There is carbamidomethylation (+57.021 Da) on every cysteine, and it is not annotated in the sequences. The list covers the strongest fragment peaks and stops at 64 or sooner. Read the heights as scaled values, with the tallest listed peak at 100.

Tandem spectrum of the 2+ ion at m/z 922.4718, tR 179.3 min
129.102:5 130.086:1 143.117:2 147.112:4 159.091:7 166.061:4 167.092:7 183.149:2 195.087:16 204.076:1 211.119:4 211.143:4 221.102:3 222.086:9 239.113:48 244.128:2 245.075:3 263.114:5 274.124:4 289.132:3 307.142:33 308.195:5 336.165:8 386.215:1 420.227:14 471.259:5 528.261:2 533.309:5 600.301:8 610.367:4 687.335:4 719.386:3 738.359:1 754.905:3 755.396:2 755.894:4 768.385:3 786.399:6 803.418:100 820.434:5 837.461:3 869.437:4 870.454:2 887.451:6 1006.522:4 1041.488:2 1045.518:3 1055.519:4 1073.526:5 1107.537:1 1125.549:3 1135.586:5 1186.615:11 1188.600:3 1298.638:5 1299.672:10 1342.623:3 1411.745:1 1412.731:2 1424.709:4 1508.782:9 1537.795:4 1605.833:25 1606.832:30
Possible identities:
1. THPPLYESVTWIICK, 99%
Mods: only the fixed ones; Theoretical neutral mass: 1842.9338 Da; Backbone bonds with an ion: 11 of 14; From protein: Carbonic anhydrase 1 (CA1, P00915); Location: 200-214; Measured neutral mass: 1842.929 Da
Fragment annotation: y1-H2O (129.10), y1-NH3 (130.09), y1 (147.11), W immonium (159.09), PL-CO internal (183.15), a2 (211.12), PL internal (211.14), b2-H2O (221.10), b2 (239.11), y2-H2O (289.13), y2 (307.14), PPL internal (308.20), b3 (336.17), y3 (420.23), PPLY internal (471.26), y4 (533.31), PPLYE internal (600.30), PPLYES internal (687.34), y5 (719.39), y13++ (803.42), y6 (820.43), y8 (1006.52), b10-H2O (1107.54), b10 (1125.55), y9 (1135.59), y10 (1298.64), b12 (1424.71), y12 (1508.78), b13 (1537.80), y13 (1605.83), y13 isotope (1606.83)

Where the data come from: Sampled organism(s): Homo sapiens. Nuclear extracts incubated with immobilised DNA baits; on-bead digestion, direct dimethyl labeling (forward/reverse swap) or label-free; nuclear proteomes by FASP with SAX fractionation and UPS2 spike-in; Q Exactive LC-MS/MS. Sample details: strain: K562; treatment: none (nuclear proteome); extract: nuclear extract, FASP digest; method: label-free, UPS2 spike-in. The experiment used HCD for fragmentation.